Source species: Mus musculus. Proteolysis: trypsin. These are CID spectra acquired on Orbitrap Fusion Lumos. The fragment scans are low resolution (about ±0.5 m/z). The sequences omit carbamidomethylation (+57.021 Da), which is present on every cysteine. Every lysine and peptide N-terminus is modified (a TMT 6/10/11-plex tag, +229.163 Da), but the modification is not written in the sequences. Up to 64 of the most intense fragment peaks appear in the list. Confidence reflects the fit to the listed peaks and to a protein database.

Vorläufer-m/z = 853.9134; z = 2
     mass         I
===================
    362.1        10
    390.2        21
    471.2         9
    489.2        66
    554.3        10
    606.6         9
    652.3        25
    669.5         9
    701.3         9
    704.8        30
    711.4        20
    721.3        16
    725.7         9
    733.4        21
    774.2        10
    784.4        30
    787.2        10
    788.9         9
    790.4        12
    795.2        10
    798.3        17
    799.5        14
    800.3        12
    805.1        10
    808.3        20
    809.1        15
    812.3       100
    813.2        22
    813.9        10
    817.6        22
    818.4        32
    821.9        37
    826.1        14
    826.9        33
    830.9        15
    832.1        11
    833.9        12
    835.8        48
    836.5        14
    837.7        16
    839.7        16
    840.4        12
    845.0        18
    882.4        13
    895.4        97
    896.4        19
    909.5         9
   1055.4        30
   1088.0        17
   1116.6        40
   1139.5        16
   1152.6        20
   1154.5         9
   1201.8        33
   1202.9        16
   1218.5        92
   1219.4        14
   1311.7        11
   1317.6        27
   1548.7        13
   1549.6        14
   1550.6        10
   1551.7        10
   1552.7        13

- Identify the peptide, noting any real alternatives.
  CVYCPPPDQVSR
Match confidence: 99%

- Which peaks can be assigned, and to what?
  * 701.3 = y6
* 798.3 = y7
* 895.4 = y8
* 1055.4 = y9
* 1218.5 = y10
* 1317.6 = y11
* 390.2 = b1
* 652.3 = b3
* 812.3 = b4
* 909.5 = b5
* 362.1 = a1
* 784.4 = a4
* 471.2 = b2-H2O or y4-H2O
* 489.2 = y4 or b2
* 845.0 = precursor-H2O(2+)
* 813.2 = b4 M+1
* 896.4 = y8 M+1
* 1219.4 = y10 M+1

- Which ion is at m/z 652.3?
  Peak at m/z 652.3, assigned b3: the first 3 residues (CVY), charge 1+.

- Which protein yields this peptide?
  Peroxisomal ATPase PEX1 (Pex1, Q5BL07), residues 1003 to 1014.

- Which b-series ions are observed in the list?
  b1, b3, b4 and b5.

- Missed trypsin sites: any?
  It has none.